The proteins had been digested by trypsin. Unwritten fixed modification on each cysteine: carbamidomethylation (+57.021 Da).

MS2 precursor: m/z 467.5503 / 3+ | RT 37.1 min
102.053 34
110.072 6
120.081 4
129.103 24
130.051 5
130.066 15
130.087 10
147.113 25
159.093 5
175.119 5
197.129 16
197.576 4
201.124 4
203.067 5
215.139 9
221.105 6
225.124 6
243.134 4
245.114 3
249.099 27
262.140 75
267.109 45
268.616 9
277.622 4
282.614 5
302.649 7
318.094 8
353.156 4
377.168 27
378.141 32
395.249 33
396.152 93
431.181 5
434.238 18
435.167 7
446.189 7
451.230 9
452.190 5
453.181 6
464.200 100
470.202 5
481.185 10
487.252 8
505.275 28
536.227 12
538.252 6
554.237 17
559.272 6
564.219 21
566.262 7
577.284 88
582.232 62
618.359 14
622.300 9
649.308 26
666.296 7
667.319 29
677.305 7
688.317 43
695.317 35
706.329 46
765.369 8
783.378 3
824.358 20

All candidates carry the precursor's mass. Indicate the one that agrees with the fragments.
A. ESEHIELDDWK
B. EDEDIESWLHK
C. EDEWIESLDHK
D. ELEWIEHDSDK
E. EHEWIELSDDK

Answer: E
b and y ion matches: 1 for A, 1 for B, 1 for C, 4 for D and 11 for E.

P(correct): 99%
Peak labels: 102.05 (a1), 110.07 (Imm-H), 129.10 (y1-H2O), 130.09 (y1-NH3), 147.11 (y1), 159.09 (Imm-W), 201.12 (int(LS)), 203.07 (int(SD)), 215.14 (int(IE-CO)), 225.12 (int(IE-H2O)), 243.13 (int(IE)), 245.11 (y2-NH3), 249.10 (b2-H2O), 262.14 (y2), 267.11 (b2), 282.61 (b4-H2O^2), 318.09 (int(SDD)), 377.17 (y3), 378.14 (b3-H2O), 396.15 (b3), 431.18 (int(LSDD)), 446.19 (y4-H2O), 464.20 (y4), 554.24 (a4), 559.27 (y5-H2O), 564.22 (b4-H2O), 577.28 (y5), 582.23 (b4), 667.32 (a5), 677.31 (b5-H2O), 688.32 (y6-H2O), 695.32 (b5), 706.33 (y6), 824.36 (b6)